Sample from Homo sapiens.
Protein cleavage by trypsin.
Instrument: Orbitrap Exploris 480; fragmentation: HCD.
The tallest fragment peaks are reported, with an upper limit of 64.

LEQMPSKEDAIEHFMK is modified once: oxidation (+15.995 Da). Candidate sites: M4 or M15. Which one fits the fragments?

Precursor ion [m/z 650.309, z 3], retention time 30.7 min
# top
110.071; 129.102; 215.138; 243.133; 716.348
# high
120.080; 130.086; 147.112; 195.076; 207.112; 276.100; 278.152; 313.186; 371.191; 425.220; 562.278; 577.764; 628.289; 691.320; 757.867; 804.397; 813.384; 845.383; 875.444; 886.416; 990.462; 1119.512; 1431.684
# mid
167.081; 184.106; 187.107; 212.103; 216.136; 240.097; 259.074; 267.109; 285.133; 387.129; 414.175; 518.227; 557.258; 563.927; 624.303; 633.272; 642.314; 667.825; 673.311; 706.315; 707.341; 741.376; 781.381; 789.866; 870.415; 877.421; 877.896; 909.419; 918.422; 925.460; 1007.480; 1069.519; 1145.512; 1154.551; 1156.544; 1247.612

Placement on M4 fits y(4) at 562.278, y(5) at 691.320 and y(12)^2 at 716.348; placement on M15 does not. site: M4 | peptide: LEQM[Oxidation]PSKEDAIEHFMK.

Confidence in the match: high
Fragment matches:
147.112 → y(1)
278.152 → y(2)
425.220 → y(3)
562.278 → y(4)
691.320 → y(5)
804.397 → y(6)
875.444 → y(7)
990.462 → y(8)
1119.512 → y(9)
1247.612 → y(10)
624.303 → y(10)^2
667.825 → y(11)^2
1431.684 → y(12)
716.348 → y(12)^2
789.866 → y(13)^2
918.422 → y(15)^2
243.133 → b(2)
371.191 → b(3)
518.227 → b(4)
1145.512 → b(10)
129.102 → y(1)-H2O
130.086 → y(1)-NH3
673.311 → y(5)-H2O
707.341 → y(12)-H2O^2
757.867 → y(13)-CH4SO^2
845.383 → y(14)-NH3^2
886.416 → y(15)-CH4SO^2
909.419 → y(15)-H2O^2
813.384 → b(7)-NH3
215.138 → a(2)
216.136 → SK internal
267.109 → EH internal
276.100 → QM[Oxidation] internal
285.133 → HF internal
313.186 → PSK internal
414.175 → EHF internal
557.258 → PSKED internal
628.289 → PSKEDA internal
110.071 → H immonium
120.080 → F immonium